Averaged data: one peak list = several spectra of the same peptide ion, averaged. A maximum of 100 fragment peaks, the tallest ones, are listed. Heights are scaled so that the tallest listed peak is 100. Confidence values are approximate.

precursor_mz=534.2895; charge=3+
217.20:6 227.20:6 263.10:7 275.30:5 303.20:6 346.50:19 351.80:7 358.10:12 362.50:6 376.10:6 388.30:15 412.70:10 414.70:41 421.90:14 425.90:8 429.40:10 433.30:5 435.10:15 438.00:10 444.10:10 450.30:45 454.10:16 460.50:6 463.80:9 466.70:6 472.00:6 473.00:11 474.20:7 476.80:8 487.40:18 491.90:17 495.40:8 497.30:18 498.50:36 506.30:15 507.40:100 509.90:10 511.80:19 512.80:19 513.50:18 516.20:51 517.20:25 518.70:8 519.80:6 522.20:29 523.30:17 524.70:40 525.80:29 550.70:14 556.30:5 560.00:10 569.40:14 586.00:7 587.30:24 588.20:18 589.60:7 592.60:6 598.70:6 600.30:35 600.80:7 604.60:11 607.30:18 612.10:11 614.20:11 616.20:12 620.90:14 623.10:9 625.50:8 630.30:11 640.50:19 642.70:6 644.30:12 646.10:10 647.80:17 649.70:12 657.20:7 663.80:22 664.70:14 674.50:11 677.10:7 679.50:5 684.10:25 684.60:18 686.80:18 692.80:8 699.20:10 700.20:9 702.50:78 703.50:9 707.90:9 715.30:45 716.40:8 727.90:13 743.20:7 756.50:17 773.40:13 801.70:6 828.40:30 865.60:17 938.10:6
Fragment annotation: y2 +QK = 275.30; y3 +L = 388.30; y6 +NSL = 702.50; y6^2 = 351.80; y7 +A = 773.40; y8^2 +L = 444.10; b2 +SE = 217.20; b5 +EQI = 587.30; b6 +Q = 715.30; b7 +L = 828.40; b7^2 = 414.70; b8^2 +A = 450.30; b9^2 +N = 507.40; b10^2 +S = 550.70; b11^2 +L = 607.30; b12^2 +L = 663.80; b13^2 +Q = 727.90; b9-H2O^2 = 498.50; y6+i = 703.50; b6+i = 716.40
Candidate: SEEQIQLANSLLQK - 99%
Chemical formula: C68H117N19O25
Calculated monoisotopic mass: 1599.8468 Da
Share of listed intensity explained: 35%
Protein: Uncharacterized protein C22E12.18 (SPAC22E12.18, Q10368)

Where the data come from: Sample organism: Schizosaccharomyces pombe. The data were collected using CID fragmentation. Low-resolution MS/MS; allow 0.5 m/z on fragment masses.